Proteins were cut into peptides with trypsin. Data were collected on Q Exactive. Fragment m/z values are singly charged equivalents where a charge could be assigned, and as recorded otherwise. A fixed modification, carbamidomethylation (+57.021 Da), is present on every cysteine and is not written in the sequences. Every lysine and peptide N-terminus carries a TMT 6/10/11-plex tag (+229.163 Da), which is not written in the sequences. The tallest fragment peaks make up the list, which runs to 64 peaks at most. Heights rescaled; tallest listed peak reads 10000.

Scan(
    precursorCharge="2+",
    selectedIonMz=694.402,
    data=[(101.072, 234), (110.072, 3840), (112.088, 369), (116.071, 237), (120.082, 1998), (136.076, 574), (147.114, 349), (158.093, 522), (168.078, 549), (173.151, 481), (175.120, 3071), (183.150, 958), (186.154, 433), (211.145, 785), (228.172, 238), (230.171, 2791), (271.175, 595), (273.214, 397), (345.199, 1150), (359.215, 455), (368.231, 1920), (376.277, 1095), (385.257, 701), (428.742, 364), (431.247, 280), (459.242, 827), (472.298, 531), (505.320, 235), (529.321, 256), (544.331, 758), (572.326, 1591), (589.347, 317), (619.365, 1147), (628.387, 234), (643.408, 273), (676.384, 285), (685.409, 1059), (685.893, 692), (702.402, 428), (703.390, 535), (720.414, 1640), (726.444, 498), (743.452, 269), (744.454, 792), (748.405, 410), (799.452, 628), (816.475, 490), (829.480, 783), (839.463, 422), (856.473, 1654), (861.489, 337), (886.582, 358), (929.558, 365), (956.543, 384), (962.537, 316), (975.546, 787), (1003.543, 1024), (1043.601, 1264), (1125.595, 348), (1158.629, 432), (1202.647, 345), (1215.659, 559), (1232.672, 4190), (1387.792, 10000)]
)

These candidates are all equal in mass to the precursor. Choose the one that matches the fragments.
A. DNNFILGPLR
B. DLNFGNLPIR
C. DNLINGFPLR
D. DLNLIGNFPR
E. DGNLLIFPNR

Choice C (DNLINGFPLR).

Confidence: 99%
Assignments: 112.088 is imm R-NH3; 120.082 is imm F; 158.093 is y1-NH3; 175.120 is y1; 230.171 is tag ion; 271.175 is y2-NH3; 345.199 is b1; 368.231 is y3-NH3; 385.257 is y3; 431.247 is a2; 459.242 is b2; 544.331 is a3; 572.326 is b3; 589.347 is y5; 685.409 is b4; 685.893 is precursor-NH3++; 703.390 is y6; 799.452 is b5; 816.475 is y7; 856.473 is b6; 929.558 is y8; 975.546 is a7; 1003.543 is b7; 1043.601 is y9; 1387.792 is precursor